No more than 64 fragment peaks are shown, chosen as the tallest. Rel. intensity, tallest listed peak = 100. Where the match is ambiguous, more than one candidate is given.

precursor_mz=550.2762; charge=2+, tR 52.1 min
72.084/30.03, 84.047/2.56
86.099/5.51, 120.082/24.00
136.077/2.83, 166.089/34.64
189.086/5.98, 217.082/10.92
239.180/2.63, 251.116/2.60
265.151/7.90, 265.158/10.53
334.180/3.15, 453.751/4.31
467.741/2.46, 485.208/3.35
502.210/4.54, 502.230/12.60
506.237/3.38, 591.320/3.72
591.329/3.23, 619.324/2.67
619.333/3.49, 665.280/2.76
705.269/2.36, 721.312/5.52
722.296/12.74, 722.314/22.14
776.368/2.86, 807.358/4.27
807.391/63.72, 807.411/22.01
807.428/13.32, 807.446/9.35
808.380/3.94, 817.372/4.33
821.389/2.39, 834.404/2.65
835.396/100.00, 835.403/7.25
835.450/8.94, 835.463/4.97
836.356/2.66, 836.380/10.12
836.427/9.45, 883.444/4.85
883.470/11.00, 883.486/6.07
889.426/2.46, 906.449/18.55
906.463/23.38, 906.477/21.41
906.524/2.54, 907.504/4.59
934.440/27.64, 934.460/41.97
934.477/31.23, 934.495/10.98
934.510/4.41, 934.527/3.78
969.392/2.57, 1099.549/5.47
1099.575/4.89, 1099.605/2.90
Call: SEERYGLVF (confidence 99%)
Modifications: none; Calculated mass: 1098.5346 Da; Mass error: +3.0 ppm; Share of listed intensity explained: 48%; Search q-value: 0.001; Protein's organism: Homo sapiens; Order taken from the database: S1-E2, E3-R4
Annotated peaks:
84.047: Imm-E-H2O
86.099: Imm-L/I
120.082: Imm-F
136.077: Imm-Y
166.089: y1+
189.086: a2+
217.082: b2+
265.158: y2+
334.180: internal-YGL
467.741: b8++
485.208: b4-NH3+
502.230: b4+
506.237: internal-ERYG
665.280: b5+
705.269: b6-NH3+
722.314: b6+
807.411: a7+
817.372: b7-H2O+
835.396: b7+
883.470: y7+
906.477: a8+
934.460: b8+
1099.549: prec+

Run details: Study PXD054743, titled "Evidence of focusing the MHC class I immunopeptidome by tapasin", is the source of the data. The material is from Homo sapiens. The samples were not digested with a protease. Spectrometer: TripleTOF 5600.